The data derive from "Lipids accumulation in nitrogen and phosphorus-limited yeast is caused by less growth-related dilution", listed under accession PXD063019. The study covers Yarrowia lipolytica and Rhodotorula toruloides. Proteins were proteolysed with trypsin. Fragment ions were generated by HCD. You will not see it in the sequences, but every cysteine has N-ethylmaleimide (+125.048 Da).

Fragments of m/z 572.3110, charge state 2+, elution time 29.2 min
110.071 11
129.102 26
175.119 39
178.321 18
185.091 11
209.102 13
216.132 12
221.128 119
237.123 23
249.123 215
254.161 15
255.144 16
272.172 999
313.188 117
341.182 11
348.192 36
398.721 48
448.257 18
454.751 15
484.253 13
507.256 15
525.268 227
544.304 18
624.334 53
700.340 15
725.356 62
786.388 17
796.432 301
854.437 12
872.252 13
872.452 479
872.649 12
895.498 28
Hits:
1. TFVPSKPDPR, confident, 99%
Molecular formula: C52H82N14O15 | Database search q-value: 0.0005 | Observed mass: 1142.607 Da
Peaks accounted for: 175.119 (y(1)+), 185.091 (internal-PS), 216.132 (internal-SK), 221.128 (a(2)+), 249.123 (b(2)+), 254.161 (y(2)-H2O+), 255.144 (y(2)-NH3+), 272.172 (y(2)+), 313.188 (internal-PSK), 341.182 (internal-KPD), 348.192 (b(3)+), 398.721 (y(7)++), 448.257 (y(8)++), 484.253 (y(4)+), 525.268 (internal-PSKPD), 796.432 (y(7)+), 854.437 (b(8)-H2O+), 872.452 (b(8)+), 895.498 (y(8)+)